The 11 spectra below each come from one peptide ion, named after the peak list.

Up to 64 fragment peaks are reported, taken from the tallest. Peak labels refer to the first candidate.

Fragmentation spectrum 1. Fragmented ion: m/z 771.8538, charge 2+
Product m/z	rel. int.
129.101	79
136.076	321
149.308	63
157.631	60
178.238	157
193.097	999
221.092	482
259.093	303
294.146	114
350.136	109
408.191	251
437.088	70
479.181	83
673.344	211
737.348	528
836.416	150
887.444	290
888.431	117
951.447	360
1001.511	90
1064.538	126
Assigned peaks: y2+ +M[+15.9949]K 294.146 | y3+ +N 408.191 | y6+ +SEL 737.348 | y7+ +V 836.416 | y8+ +D 951.447 | y9+ +L 1064.538 | b2+ +GY 221.092 | b3+ +E 350.136 | b4+ +E 479.181 | y1-H2O+ 129.101 | y8-CH4SO+ 887.444 | a2+ 193.097 | internal EE 259.093 | imm. Y 136.076
Best hit: GYEELDVSELNM[+15.9949]K
Estimated confidence: confident, 99%
Lower-ranked matches: none found
Matched intensity: 85%
Order not shown by the fragments: G1-Y2, S8-L10, M12-K13

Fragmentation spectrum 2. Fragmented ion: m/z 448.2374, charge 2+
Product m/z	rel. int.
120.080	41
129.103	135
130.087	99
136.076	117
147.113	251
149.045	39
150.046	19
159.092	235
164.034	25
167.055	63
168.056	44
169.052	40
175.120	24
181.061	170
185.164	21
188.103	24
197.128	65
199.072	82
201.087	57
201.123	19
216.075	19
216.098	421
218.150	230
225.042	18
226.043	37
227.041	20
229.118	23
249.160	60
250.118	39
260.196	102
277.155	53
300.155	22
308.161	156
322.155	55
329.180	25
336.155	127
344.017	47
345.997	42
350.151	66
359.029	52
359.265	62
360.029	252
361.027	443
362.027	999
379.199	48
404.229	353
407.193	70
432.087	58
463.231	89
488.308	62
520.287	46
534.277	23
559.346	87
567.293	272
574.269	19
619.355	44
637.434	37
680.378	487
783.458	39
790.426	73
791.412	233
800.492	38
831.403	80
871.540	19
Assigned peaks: y1+ +K 147.113 | y2+ +A 218.150 | y3+ +W 404.229 | y4+ +Y 567.293 | y5+ +L 680.378 | b2+ +SQ 216.098 | b3+ +L 329.180 | y1-H2O+ 129.103 | y1-NH3+ 130.087 | y2-NH3+ 201.123 | y6-NH3+ 791.412 | b2-NH3+ 199.072 | a2+ 188.103 | internal LY-CO 249.160 | internal LY 277.155 | internal YW-CO 322.155 | internal YW 350.151 | internal LYW 463.231 | imm. Y 136.076 | imm. W 159.092
Best hit: SQLYWAK
Estimated confidence: probable, 95%
Lower-ranked matches: none found
Matched intensity: 46%
Order not shown by the fragments: S1-Q2

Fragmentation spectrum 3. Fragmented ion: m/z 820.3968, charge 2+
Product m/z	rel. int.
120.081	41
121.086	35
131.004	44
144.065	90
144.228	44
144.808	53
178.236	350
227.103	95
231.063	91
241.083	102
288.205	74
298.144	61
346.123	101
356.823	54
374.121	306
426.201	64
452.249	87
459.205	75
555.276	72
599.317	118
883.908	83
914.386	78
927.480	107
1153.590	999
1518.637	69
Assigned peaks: y4+ 452.249 | y5+ +F 599.317 | y9+ 927.480 | y11+ +PE 1153.590 | b1+ +[+42.0106]-T 144.065 | b3+ +DD 374.121 | b2-H2O+ 241.083 | a3+ 346.123 | internal PE 227.103 | internal DD 231.063 | internal PETGAV 555.276 | imm. F 120.081
Best hit: [+42.0106]-TDDIPETGAVFTFGK
Estimated confidence: probable, 90%
Lower-ranked matches: none found
Matched intensity: 67%
Order not shown by the fragments: P5-E6, T7-V10, T12-K15

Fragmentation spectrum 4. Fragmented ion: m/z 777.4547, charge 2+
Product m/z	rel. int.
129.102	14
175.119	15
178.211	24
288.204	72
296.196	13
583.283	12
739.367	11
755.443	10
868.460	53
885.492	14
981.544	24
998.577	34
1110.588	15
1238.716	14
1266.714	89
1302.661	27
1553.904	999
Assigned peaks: y1+ +R 175.119 | y2+ +I 288.204 | y7+ 885.492 | y8+ +L 998.577 | b11+ 1266.714 | y7-NH3+ 868.460 | y8-NH3+ 981.544 | y9-NH3+ 1110.588 | b3-H2O+ 296.196 | a11+ 1238.716 | p+ 1553.904
Best hit: VTLLELPNRTEIR
Estimated confidence: probable, 90%
Lower-ranked matches: none found
Matched intensity: 93%
Order not shown by the fragments: V1-E5, P7-E11

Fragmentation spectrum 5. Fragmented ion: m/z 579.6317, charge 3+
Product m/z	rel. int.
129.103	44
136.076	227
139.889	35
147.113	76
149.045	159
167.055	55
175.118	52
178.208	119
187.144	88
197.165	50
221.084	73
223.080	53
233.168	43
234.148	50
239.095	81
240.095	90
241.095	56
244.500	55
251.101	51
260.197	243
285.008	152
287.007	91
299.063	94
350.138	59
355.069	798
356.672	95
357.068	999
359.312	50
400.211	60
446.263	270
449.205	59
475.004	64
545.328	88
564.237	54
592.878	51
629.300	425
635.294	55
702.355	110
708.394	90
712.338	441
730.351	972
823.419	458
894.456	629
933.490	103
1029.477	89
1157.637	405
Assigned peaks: y1+ +K 147.113 | y2+ +L 260.197 | y4+ +AD 446.263 | y5+ +V 545.328 | y6+ +Y 708.394 | y7+ +D 823.419 | y8+ +A 894.456 | b6+ 629.300 | b7+ +T 730.351 | y1-H2O+ 129.103 | b7-H2O+ 712.338 | b7-H2O++ 356.672 | a7+ 702.355 | internal ADYV 449.205 | imm. Y 136.076
Best hit: RQSAGETIADYVADLK
Estimated confidence: confident, 99%
Lower-ranked matches: none found
Matched intensity: 50%
Order not shown by the fragments: R1-E6, A13-D14

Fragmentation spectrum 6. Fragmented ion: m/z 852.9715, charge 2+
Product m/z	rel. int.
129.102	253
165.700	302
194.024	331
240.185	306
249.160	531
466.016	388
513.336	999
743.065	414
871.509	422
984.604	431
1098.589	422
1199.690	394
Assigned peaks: y5+ 513.336 | y8+ +LNM 871.509 | y9+ +I 984.604 | y11+ +SQ 1199.690 | y1-H2O+ 129.102 | a2+ 249.160
Best hit: LYQTSQILNMPVLGK
Estimated confidence: probable, 90%
Lower-ranked matches: none found
Matched intensity: 58%
Protein match: Centrosome-associated zinc finger protein CP190 (LOC113503303, A0A7E5WJU0)
Taxon: Trichoplusia ni
Order not shown by the fragments: L1-T4, S5-Q6, L8-M10, P11-K15

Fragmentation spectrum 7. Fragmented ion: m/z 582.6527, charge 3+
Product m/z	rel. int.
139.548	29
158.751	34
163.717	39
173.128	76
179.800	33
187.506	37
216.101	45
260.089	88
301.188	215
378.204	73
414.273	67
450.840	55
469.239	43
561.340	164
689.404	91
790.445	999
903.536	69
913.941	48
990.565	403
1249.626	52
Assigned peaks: y3+ +GPK 301.188 | y4+ +I 414.273 | y5+ +F 561.340 | y6+ +Q 689.404 | y7+ +T 790.445 | y8+ +I 903.536 | y9+ +S 990.565 | a2+ 173.128
Best hit: LSQEGLQSITQFIGPK
Estimated confidence: probable, 90%
Lower-ranked matches: none found
Matched intensity: 78%
Order not shown by the fragments: L1-Q7, G14-K16

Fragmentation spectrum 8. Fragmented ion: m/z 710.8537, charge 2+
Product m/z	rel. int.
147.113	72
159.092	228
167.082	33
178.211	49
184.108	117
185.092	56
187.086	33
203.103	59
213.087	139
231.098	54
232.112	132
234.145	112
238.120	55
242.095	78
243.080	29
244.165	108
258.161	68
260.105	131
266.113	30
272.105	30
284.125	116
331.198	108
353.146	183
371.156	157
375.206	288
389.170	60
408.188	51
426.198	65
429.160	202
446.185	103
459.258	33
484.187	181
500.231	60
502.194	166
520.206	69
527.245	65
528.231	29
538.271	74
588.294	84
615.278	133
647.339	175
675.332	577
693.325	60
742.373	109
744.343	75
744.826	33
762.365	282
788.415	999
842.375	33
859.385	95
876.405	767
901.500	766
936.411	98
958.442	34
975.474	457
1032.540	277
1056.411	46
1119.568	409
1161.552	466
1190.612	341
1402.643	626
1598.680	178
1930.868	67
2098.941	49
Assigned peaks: y1+ +K 147.113 | y2+ +P 244.165 | y3+ +S 331.198 | y4+ +Q 459.258 | y5+ +E 588.294 | y6+ +S 675.332 | y7+ +L 788.415 | y8+ +I 901.500 | y9+ +M 1032.540 | y10+ +S 1119.568 | y11+ +A 1190.612 | b2+ +ET 231.098 | b4+ +AS 389.170 | b5+ +M 520.206 | b2-H2O+ 213.087 | b3-H2O+ 284.125 | b4-H2O+ 371.156 | b5-H2O+ 502.194 | b6-H2O+ 615.278 | a2+ 203.103 | internal SP-H2O 167.082 | internal SP 185.092
Best hit: ETASMILSEQSPK
Estimated confidence: confident, 99%
Lower-ranked matches: none found
Matched intensity: 44%
Protein match: Replication factor C subunit 3 (LOC113497908, A0A7E5VYU3)
Taxon: Trichoplusia ni
Order not shown by the fragments: E1-T2

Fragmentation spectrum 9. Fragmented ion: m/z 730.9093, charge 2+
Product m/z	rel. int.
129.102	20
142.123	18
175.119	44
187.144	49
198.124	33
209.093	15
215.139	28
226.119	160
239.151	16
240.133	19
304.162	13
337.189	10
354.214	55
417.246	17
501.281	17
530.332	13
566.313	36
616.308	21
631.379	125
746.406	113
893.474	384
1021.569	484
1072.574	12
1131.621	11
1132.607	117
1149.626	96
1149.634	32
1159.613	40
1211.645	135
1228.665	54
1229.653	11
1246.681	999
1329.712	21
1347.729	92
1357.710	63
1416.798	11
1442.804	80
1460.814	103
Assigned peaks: y1+ +R 175.119 | y2+ +E 304.162 | y3+ +L 417.246 | y4+ +L 530.332 | y5+ +T 631.379 | y6+ +D 746.406 | y7+ +F 893.474 | y8+ +K 1021.569 | y9+ +Q 1149.626 | y10+ +P 1246.681 | y11+ +T 1347.729 | b2+ +LT 215.139 | y9-H2O+ 1131.621 | y9-NH3+ 1132.607 | y9-H2O++ 566.313 | y10-H2O+ 1228.665 | y10-NH3+ 1229.653 | y11-H2O+ 1329.712 | a2+ 187.144 | p+ 1460.814 | internal PQ-CO 198.124 | internal PQ 226.119 | internal PQK 354.214 | internal PQKF 501.281 | internal PQKFD 616.308
Best hit: LTPQKFDTLLER
Estimated confidence: confident, 99%
Lower-ranked matches: none found
Matched intensity: 87%
Order not shown by the fragments: none

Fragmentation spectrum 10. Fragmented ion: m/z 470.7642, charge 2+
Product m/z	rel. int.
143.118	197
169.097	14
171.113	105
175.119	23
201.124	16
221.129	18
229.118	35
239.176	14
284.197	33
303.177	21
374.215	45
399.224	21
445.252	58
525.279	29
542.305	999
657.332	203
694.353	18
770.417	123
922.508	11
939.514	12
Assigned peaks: y1+ +R 175.119 | y3+ +GA 303.177 | y4+ +A 374.215 | y5+ +A 445.252 | y6+ +P 542.305 | y7+ +D 657.332 | y8+ +L 770.417 | b2+ +GL 171.113 | b3+ +L 284.197 | b4+ +D 399.224 | y6-NH3+ 525.279 | a2+ 143.118 | internal PA 169.097 | internal LD-CO 201.124 | internal LD 229.118
Best hit: GLLDPAAGAR
Estimated confidence: confident, 99%
Lower-ranked matches: none found
Matched intensity: 96%
Order not shown by the fragments: G1-L2, G8-A9

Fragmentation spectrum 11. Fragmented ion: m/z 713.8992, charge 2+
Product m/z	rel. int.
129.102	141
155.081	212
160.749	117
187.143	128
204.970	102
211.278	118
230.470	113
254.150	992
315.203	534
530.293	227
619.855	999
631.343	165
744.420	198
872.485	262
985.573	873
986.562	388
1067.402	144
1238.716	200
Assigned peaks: y3+ +PAK 315.203 | y6+ +GAS 530.293 | y7+ +T 631.343 | y8+ +L 744.420 | y9+ +Q 872.485 | y10+ +I 985.573 | y13+ +PGV 1238.716 | y13++ 619.855 | y1-H2O+ 129.102 | internal PG 155.081 | internal PGV 254.150
Best hit: STPGVIQLTGASPAK
Estimated confidence: confident, 99%
Lower-ranked matches: none found
Matched intensity: 81%
Protein match: Uncharacterized protein LOC113504141 (LOC113504141, A0A7E5WN33)
Taxon: Trichoplusia ni
Order not shown by the fragments: S1-T2, P3-V5, G10-S12, P13-K15

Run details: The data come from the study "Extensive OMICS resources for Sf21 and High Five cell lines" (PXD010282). Organisms in this study: Spodoptera frugiperda and Trichoplusia ni. The proteins had been digested by trypsin. Note that fragments of known charge are reported as if singly charged.